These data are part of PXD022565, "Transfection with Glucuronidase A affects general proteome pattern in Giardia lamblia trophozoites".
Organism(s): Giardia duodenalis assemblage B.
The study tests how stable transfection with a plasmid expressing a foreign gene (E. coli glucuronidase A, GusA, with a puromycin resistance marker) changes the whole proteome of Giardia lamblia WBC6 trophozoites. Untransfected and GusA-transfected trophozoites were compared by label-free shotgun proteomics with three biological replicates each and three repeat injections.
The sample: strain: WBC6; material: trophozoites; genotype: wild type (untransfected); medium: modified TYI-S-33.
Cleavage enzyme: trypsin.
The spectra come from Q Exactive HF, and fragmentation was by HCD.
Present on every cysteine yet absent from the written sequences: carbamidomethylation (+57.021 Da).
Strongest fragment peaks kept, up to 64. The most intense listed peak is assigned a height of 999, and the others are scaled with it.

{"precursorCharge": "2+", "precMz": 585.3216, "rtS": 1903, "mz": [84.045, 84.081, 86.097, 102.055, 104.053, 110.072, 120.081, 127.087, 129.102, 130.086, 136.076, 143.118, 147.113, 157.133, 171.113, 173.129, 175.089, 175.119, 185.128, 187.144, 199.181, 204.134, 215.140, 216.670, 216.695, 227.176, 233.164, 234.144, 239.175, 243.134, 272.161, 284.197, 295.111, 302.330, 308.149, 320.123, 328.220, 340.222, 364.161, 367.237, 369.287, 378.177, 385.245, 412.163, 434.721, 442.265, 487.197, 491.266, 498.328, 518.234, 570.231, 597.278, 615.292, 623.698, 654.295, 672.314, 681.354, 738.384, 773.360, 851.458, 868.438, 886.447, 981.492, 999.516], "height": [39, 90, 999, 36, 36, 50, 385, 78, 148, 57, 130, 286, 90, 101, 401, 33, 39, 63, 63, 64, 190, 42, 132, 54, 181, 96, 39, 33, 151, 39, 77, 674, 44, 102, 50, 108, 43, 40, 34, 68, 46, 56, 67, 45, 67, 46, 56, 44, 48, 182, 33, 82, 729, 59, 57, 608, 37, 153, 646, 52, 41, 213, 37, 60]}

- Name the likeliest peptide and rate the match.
  1. GILLTGPPGCGK (prob. 99%)

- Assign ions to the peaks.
  y1 +K = 147.113, y2 +G = 204.134, y3 +C = 364.161, y5 +PG = 518.234, y6 +P = 615.292, y6^2 = 308.149, y7 +G = 672.314, y8 +T = 773.360, y9 +L = 886.447, b2 +GI = 171.113, b3 +L = 284.197, b5 +LT = 498.328, y1-H2O = 129.102, y1-NH3 = 130.086, y8-H2O^2 = 378.177, y9-H2O = 868.438, y9-H2O^2 = 434.721, y10-H2O^2 = 491.266, a2 = 143.118, int LT-CO = 187.144, int IL-CO = 199.181, int LT = 215.140, int IL = 227.176, int LTG = 272.161, int LLT = 328.220, int LLTG = 385.245, int PPGC = 412.163, Imm-K-NH3 = 84.081, Imm-L/I = 86.097

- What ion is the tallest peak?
  That peak, m/z 86.097, is Imm-L/I: the immonium ion of leucine or isoleucine.

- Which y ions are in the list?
  y1, y2, y3, y5, y6, y7, y8 and y9.

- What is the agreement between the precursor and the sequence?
  Referenced to the computed m/z of 585.3210, the error is +1.0 ppm.